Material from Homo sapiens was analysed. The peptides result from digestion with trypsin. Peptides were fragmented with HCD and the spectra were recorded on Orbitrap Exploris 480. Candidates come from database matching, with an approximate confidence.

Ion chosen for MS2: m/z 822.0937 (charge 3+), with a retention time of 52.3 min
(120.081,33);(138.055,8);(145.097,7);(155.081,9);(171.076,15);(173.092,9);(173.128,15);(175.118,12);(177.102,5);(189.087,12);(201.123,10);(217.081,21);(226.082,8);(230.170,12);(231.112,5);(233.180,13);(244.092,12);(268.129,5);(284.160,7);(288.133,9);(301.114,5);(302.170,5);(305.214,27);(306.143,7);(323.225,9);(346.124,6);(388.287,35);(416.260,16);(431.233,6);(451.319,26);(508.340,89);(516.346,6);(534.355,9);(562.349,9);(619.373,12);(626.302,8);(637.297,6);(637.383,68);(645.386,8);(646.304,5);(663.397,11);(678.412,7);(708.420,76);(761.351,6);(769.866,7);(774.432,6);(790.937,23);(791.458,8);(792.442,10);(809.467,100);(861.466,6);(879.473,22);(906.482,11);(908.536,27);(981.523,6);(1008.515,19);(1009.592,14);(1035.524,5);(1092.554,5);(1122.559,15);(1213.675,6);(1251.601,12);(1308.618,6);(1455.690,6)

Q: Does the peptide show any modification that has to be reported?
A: Yes. The peptide carries the following: a TMTpro tag on K5 and a TMTpro tag on K17.

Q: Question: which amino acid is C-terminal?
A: Lysine, K.

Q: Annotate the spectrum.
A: 451.319 [y_1 +K(+304.21)], 508.340 [y_2 +G], 637.383 [y_3 +E], 708.420 [y_4 +A], 809.467 [y_5 +T], 908.536 [y_6 +V], 1009.592 [y_7 +T], 1213.675 [y_9 +GF], 217.081 [b_2 +SE], 346.124 [b_3 +E], 879.473 [b_5 +TK(+304.21)], 1008.515 [b_6 +E], 1122.559 [b_7 +N], 1251.601 [b_8 +E], 626.302 [b_8^2+], 1308.618 [b_9 +G], 1455.690 [b_10 +F], 619.373 [y_3-H2O], 791.458 [y_5-H2O], 792.442 [y_5-NH3], 861.466 [b_5-H2O], 431.233 [b_5-H2O^2+], 646.304 [b_9-NH3^2+], 769.866 [b_11-H2O^2+], 189.087 [a_2], 145.097 [int TA-CO], 155.081 [int TA-H2O], 173.092 [int TA], 173.128 [int TV-CO], 201.123 [int TV], 226.082 [int EN-H2O], 244.092 [int EN], 284.160 [int TVT-H2O], 288.133 [int GFT-H2O], 301.114 [int NEG], 302.170 [int TVT], 306.143 [int GFT], 516.346 [int TK(+304.21)-H2O], 534.355 [int TK(+304.21)], 562.349 [int K(+304.21)E], 645.386 [int ETK(+304.21)-H2O], 663.397 [int ETK(+304.21)], 120.081 [imm. F], 305.214 [intact tag]

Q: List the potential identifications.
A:
#1 SEETK(+304.21)ENEGFTVTAEGK(+304.21) (99%)

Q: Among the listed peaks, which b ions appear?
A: b2, b3, b5, b6, b7, b8, b9 and b10.